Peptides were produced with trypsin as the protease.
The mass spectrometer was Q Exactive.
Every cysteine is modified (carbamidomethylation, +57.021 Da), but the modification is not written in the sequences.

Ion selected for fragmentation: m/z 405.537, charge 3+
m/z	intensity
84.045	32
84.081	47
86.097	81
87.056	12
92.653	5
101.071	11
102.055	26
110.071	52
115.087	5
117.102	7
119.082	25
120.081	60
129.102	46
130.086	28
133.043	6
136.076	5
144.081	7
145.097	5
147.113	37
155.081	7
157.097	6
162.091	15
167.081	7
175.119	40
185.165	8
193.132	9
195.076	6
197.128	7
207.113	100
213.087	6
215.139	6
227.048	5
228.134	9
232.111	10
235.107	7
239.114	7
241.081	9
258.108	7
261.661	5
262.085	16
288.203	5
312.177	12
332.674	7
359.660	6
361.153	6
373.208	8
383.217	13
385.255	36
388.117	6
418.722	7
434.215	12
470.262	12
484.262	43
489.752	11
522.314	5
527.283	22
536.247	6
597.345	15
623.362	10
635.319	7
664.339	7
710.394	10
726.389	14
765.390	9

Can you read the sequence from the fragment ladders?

The precursor appears at m/z 405.537 with charge 3+; its neutral mass is 1213.589 Da.

Take water plus a proton (19.018) as the start and read the y series from the C-terminus:
y1 175.119: +156.101 = R
y2 312.177: +137.058 = H
y3 383.217: +71.040 = A
y4 484.262: +101.045 = T
y5 597.345: +113.083 = L/I
y6 726.389: +129.044 = E
Delta mass, final y ion to intact peptide (MH+): 488.21 = residues left unassigned

With a proton (1.007) as the starting point, the b ladder from the N-terminus reads:
b2 262.085: +261.078 = possibly C(+57.02) + T, or M(+15.99) + N (order not shown)
b3 361.153: +99.068 = V

Given the precursor mass, the b ion at 361.153 and the y ion at 726.389 break bonds that are 128.06 apart: Q

Putting the steps together: {261.078}VQELTAHR. This is not a full sequence. L = Leu or Ile.

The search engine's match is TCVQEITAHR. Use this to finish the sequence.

261.078 = TC[+57.0215] (calculated 261.078)
Its calculated mass is 1213.587 Da, and the precursor gives 1213.589.

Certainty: 99%
Assigned peaks: 84.045 Imm-E-H2O, 86.097 Imm-L/I, 101.071 Imm-Q, 102.055 Imm-E, 110.071 Imm-H, 133.043 Imm-C(cam), 175.119 y1, 262.085 b2, 312.177 y2, 361.153 b3, 383.217 y3, 418.722 y7-H2O 2+, 470.262 internal VQEI, 484.262 y4, 597.345 y5, 726.389 y6